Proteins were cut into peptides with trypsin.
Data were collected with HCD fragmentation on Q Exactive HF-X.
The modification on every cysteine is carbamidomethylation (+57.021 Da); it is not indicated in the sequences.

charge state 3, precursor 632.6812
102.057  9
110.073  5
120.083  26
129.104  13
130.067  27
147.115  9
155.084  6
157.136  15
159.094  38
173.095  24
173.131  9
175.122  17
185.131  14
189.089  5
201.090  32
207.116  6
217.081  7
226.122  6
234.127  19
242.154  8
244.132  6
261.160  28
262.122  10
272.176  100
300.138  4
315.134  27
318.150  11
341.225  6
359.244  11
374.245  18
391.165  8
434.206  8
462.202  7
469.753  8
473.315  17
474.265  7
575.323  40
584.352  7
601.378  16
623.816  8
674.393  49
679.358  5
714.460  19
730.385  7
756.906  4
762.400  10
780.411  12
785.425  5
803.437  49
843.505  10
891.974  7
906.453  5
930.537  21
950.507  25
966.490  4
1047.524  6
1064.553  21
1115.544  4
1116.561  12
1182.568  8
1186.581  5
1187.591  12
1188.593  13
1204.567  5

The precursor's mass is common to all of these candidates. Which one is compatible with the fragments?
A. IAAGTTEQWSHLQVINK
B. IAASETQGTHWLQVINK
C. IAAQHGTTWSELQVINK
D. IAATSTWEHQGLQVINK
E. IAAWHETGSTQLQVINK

Best fit: C

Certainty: secure, 99%
Explained peaks:
| m/z | ion |
|---|---|
| 147.115 | y1+ |
| 261.160 | y2+ |
| 374.245 | y3+ |
| 473.315 | y4+ |
| 601.378 | y5+ |
| 714.460 | y6+ |
| 843.505 | y7+ |
| 930.537 | y8+ |
| 756.906 | y13++ |
| 891.974 | y16++ |
| 185.131 | b2+ |
| 679.358 | b7+ |
| 780.411 | b8+ |
| 966.490 | b9+ |
| 1182.568 | b11+ |
| 129.104 | y1-H2O+ |
| 244.132 | y2-NH3+ |
| 584.352 | y5-NH3+ |
| 762.400 | b8-H2O+ |
| 157.136 | a2+ |
| 341.225 | internal-LQV |
| 102.057 | immonium E |
| 110.073 | immonium H |
| 159.094 | immonium W |
Another precursor seems to contribute: AENFEVTDAIR (2+), giving y1+ 175.122, b2+ 201.090, b3+ 315.134, y3+ 359.244, b4+ 462.202, y5+ 575.323, y6+ 674.393, y7+ 803.437, y8+ 950.507, y9+ 1064.553